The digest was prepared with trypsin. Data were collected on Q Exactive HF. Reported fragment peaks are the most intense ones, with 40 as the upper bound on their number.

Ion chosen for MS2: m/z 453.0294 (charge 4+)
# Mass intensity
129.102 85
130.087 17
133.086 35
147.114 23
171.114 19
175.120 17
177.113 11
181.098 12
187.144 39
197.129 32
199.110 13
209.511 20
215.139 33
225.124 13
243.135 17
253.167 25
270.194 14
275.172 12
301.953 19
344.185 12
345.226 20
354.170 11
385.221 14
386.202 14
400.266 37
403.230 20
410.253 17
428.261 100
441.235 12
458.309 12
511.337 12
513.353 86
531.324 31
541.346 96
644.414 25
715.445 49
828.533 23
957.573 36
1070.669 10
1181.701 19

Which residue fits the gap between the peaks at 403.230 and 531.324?
The step is 128.094; lysine (K) has residue mass 128.095 and matches it.

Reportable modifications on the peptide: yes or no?
No reportable modification.

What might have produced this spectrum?
IRASLPTIELALKQGAK
Probability: 99%

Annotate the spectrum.
- y1, 147.114
- y3, 275.172
- y4, 403.230
- y5, 531.324
- y6, 644.414
- y7, 715.445
- y8, 828.533
- y9, 957.573
- y10, 1070.669
- b2, 270.194
- b4, 428.261
- b5, 541.346
- y1-18, 129.102
- y1-17, 130.087
- y4-18, 385.221
- y4-17, 386.202
- b2-17, 253.167
- b4-18, 410.253
- a4, 400.266
- a5, 513.353
- internal-PT-28, 171.114
- internal-PT-18, 181.098
- internal-TI-28, 187.144
- internal-TI-18, 197.129
- internal-PT, 199.110
- internal-TI, 215.139
- internal-IE-18, 225.124
- internal-IE, 243.135
- internal-TIE, 344.185
- internal-PTIE, 441.235